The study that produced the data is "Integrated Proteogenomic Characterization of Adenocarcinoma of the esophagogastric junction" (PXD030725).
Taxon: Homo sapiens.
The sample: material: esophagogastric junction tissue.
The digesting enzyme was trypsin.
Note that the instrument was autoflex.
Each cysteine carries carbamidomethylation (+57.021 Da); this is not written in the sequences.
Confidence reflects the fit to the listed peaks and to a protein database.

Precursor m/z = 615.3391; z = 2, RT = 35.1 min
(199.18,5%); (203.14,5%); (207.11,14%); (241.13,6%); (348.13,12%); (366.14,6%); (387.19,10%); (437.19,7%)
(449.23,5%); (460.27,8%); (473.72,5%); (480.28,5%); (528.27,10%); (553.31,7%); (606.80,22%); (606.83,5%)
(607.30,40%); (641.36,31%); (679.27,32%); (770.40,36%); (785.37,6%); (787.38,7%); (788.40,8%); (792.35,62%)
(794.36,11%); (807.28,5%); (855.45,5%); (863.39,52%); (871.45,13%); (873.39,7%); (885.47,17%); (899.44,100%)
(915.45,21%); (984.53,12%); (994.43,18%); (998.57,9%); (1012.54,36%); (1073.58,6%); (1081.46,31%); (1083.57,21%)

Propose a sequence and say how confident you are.
REEILEEIAK, secure

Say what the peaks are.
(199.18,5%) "?"; (203.14,5%) "?"; (207.11,14%) "?"; (241.13,6%) "?"; (348.13,12%) "?"; (366.14,6%) "?"; (387.19,10%) "?"; (437.19,7%) "?"
(449.23,5%) "?"; (460.27,8%) "y4+"; (473.72,5%) "?"; (480.28,5%) "?"; (528.27,10%) "b4+"; (553.31,7%) "?"; (606.80,22%) "?"; (606.83,5%) "prec-NH3++"
(607.30,40%) "?"; (641.36,31%) "b5+"; (679.27,32%) "?"; (770.40,36%) "b6+"; (785.37,6%) "?"; (787.38,7%) "?"; (788.40,8%) "?"; (792.35,62%) "?"
(794.36,11%) "?"; (807.28,5%) "?"; (855.45,5%) "?"; (863.39,52%) "?"; (871.45,13%) "a7+"; (873.39,7%) "?"; (885.47,17%) "?"; (899.44,100%) "b7+"
(915.45,21%) "?"; (984.53,12%) "a8+"; (994.43,18%) "?"; (998.57,9%) "?"; (1012.54,36%) "b8+"; (1073.58,6%) "y9+"; (1081.46,31%) "?"; (1083.57,21%) "b9+"

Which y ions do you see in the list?
y4 and y9.